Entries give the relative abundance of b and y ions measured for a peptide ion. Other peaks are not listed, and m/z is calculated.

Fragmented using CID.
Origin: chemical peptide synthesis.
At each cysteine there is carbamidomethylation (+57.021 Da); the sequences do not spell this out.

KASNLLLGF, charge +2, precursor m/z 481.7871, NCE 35
x 166.086; intensity 30; annotation y1
x 223.108; intensity 60; annotation y2
x 287.171; intensity 1; annotation b3
x 314.195; intensity 2; annotation b6^2
x 336.192; intensity 28; annotation y3
x 370.737; intensity 5; annotation b7^2
x 399.248; intensity 10; annotation b8^2
x 401.214; intensity 4; annotation b4
x 449.276; intensity 18; annotation y4
x 514.298; intensity 15; annotation b5
x 562.360; intensity 4; annotation y5
x 627.382; intensity 46; annotation b6
x 676.403; intensity 1; annotation y6
x 740.466; intensity 100; annotation b7
x 763.435; intensity 2; annotation y7
x 797.488; intensity 42; annotation b8

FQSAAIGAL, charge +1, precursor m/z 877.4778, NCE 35
x 276.134; intensity 5; annotation b2
x 363.166; intensity 1; annotation b3
x 373.245; intensity 3; annotation y4
x 434.203; intensity 2; annotation b4
x 444.282; intensity 6; annotation y5
x 505.241; intensity 15; annotation b5
x 515.319; intensity 3; annotation y6
x 602.351; intensity 8; annotation y7
x 618.325; intensity 61; annotation b6
x 675.346; intensity 19; annotation b7
x 746.383; intensity 100; annotation b8

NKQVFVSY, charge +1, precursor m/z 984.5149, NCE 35
x 371.204; intensity 5; annotation b3
x 470.272; intensity 14; annotation b4
x 614.318; intensity 2; annotation y5
x 617.341; intensity 24; annotation b5
x 716.409; intensity 100; annotation b6
x 742.377; intensity 3; annotation y6
x 803.441; intensity 76; annotation b7
x 870.472; intensity 4; annotation y7